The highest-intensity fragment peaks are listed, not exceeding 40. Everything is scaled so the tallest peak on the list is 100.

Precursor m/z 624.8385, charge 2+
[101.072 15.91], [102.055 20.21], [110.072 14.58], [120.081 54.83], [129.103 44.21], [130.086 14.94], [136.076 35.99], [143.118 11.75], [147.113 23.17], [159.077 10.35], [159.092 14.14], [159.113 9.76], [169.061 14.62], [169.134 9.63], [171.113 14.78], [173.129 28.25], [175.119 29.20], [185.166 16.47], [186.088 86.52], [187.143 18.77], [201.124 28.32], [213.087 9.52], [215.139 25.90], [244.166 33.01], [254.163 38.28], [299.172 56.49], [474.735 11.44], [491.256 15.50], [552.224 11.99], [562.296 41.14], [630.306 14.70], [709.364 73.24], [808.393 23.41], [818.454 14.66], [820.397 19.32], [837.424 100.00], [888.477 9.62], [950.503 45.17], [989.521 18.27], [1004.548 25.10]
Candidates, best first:
* ANLLQFATGASR | 99%
Theoretical neutral mass: 1247.6622 Da
Error: +0.2 ppm
Cleavages seen: 7 of 11
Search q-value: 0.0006
Source protein: HECT-type E3 ubiquitin transferase (Tb08.29O9.320, Q580G4)
Precursor neutral mass: 1247.662 Da
Order taken from the database: A1-N2, T8-S11
Explained peaks: 175.119 is y1, 491.256 is y5, 562.296 is y6, 709.364 is y7, 837.424 is y8, 950.503 is y9, 186.088 is b2, 299.172 is b3, 820.397 is y8-NH3, 169.061 is b2-NH3, 159.077 is internal TG, 101.072 is Imm-Q, 120.081 is Imm-F

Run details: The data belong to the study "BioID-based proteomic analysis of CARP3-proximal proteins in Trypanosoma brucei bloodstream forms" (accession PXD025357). In terms of species, the sample is from Trypanosoma brucei. The digest was prepared with trypsin. Analysis was carried out on Q Exactive. The software merged each recognised isotope cluster into one peak at charge 1.